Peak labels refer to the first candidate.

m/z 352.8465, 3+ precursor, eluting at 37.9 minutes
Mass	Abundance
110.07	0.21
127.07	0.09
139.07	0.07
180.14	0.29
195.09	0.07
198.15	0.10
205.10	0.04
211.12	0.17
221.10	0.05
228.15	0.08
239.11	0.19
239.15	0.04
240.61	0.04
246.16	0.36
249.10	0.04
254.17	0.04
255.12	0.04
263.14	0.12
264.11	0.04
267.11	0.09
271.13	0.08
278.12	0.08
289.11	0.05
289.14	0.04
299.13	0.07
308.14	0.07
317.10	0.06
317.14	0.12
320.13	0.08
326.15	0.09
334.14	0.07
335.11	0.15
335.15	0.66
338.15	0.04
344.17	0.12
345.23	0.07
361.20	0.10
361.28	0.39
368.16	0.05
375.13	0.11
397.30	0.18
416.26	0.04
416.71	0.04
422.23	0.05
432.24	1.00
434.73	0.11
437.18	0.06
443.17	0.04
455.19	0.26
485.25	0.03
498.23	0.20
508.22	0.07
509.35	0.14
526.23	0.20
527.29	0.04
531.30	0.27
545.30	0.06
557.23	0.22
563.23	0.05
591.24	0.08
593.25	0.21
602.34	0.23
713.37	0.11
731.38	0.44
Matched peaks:
- y1 +W, 205.10
- y2 +R, 361.20
- y3 +A, 432.24
- y4 +V, 531.30
- y5 +A, 602.34
- y6 +E, 731.38
- y7(2+) +H, 434.73
- y8(2+) +T, 485.25
- b3 +STH, 326.15
- b4 +E, 455.19
- b5 +A, 526.23
- y2-17, 344.17
- y6-18, 713.37
- b3-18, 308.14
- b4-18, 437.18
- b5-18, 508.22
- a5, 498.23
- int HEA-18, 320.13
- int HEA, 338.15
- int THE, 368.16
- imm H, 110.07
Top hit: STHEAVARW
How sure: almost certain, 99%
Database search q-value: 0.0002
Source protein: Protein phosphatase 1 regulatory subunit 3D (PPP1R3D, O95685)
Organism: Homo sapiens
Neutral mass: 1055.518 Da

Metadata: The sample was sourced from Homo sapiens. Conditions of this sample: material: primary tumor tissue (large intestine); clinical group: colorectal adenocarcinoma; extract: HLA class I peptides (W6/32 immunoprecipitation). Keep in mind that nobody digested this sample with a protease before measuring it. The mass spectrometer was Orbitrap Ascend.